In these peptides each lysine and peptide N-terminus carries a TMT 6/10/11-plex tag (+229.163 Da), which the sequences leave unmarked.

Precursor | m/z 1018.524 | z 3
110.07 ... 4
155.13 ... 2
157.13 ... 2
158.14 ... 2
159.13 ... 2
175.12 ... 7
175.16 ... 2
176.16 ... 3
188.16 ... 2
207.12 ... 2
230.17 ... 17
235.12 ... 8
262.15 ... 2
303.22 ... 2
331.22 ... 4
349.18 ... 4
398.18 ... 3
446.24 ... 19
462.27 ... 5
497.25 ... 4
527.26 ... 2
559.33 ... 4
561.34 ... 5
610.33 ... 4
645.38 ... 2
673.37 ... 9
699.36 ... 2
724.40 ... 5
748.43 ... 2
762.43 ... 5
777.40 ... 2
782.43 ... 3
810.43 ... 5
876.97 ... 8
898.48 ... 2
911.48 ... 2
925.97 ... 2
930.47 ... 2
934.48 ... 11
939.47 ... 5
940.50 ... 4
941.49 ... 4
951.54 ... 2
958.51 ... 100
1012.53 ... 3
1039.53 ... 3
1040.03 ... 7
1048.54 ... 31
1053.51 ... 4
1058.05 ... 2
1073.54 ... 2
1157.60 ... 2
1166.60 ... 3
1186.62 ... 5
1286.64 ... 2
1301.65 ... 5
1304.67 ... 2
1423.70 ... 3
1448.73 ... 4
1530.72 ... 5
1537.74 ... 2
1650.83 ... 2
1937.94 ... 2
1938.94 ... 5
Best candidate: TDLNHENLKGGDDLDPHYVLSSR
Reliability: almost certain, 99%
Elemental formula: C126[13C]8H211N35[15N]2O44; Bond coverage: 19 of 22; Measured neutral mass: 3052.550 Da; Order not shown by the fragments: G10-D12, P16-H17
Fragment ions:
y1: 175.12
y2: 262.15
y3: 349.18
y4: 462.27
y5: 561.34
y6: 724.40
y8: 958.51
y9: 1073.54
y10: 1186.62
y11: 1301.65
y14: 1530.72
y17 2+: 1058.05
y21 2+: 1304.67
b1: 331.22
b2: 446.24
b3: 559.33
b4: 673.37
b5: 810.43
b6: 939.47
b7: 1053.51
b7 2+: 527.26
b8: 1166.60
b9 2+: 762.43
b12 2+: 876.97
b13 2+: 934.48
b15 2+: 1048.54
y8-H2O: 940.50
y8-NH3: 941.49
b10-NH3 2+: 782.43
b13-NH3 2+: 925.97
b15-H2O 2+: 1039.53
b15-NH3 2+: 1040.03
a1: 303.22
a4: 645.38
a6: 911.48
precursor-H2O 3+: 1012.53
internal PH-CO: 207.12
internal PH: 235.12
internal PHY: 398.18
internal PHYV: 497.25
internal PHYVL: 610.33
imm. H: 110.07
tag ion: 230.17

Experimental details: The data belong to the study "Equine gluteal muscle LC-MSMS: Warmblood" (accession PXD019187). Material from Equus caballus was analysed. Conditions of this sample: strain: Warmblood; material: gluteus medius muscle; mixed groups: myofibrillar myopathy and control horses in one TMT10 set; extract: RIPA buffer protein extract, tryptic peptides. Proteolysis was carried out with trypsin. The peptides were measured on Q Exactive HF.